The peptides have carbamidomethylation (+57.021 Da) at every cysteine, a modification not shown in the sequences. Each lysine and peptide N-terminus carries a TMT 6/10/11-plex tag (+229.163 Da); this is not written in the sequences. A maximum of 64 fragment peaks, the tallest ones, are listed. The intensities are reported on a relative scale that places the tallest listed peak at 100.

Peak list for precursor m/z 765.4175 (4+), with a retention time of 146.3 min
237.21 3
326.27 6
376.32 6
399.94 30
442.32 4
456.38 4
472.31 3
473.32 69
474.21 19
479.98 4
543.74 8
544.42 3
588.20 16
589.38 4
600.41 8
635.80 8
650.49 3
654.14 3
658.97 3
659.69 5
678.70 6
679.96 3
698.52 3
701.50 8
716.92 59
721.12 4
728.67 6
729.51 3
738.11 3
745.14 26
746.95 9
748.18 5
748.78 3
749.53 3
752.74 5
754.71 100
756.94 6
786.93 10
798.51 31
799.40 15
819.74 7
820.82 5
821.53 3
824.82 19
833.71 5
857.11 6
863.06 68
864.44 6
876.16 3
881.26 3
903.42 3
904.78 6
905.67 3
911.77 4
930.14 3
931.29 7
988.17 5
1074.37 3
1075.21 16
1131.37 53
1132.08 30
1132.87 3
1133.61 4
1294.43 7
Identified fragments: 376.32 -> y1 | 473.32 -> y2 | 237.21 -> y2²⁺ | 588.20 -> y3 | 798.51 -> y5 | 399.94 -> y5²⁺ | 911.77 -> y6 | 746.95 -> y19³⁺ | 821.53 -> b5 | 543.74 -> b7²⁺ | 600.41 -> b8²⁺ | 876.16 -> b13²⁺ | 716.92 -> b18³⁺ | 1131.37 -> b19²⁺ | 754.71 -> b19³⁺ | 786.93 -> b20³⁺ | 824.82 -> b21³⁺ | 863.06 -> b22³⁺ | 701.50 -> y4 or b10²⁺ | 474.21 -> y2 13C | 589.38 -> y3 13C | 799.40 -> y5 13C
Proposed sequence: TDDLFHQLAMVHLGPAGDLPLDPK
Certainty: 99%
Modified residues: only the fixed ones
Chemical formula: C133[13C]8H222N32[15N]2O39S
Cleavages seen: 10 of 23
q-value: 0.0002
Protein: Uncharacterized protein (PAPYR_7645, A0ABQ8UCI9)
Species: Paratrimastix pyriformis

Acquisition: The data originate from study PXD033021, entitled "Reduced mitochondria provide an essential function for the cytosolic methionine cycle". The biological material was derived from Paratrimastix pyriformis. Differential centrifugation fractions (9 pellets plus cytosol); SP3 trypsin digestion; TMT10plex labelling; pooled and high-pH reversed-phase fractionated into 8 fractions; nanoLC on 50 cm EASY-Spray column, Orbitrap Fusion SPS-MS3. Protein cleavage by trypsin. Fragmentation by CID; spectra measured on Orbitrap Fusion. Fragment tolerance: 0.5 m/z.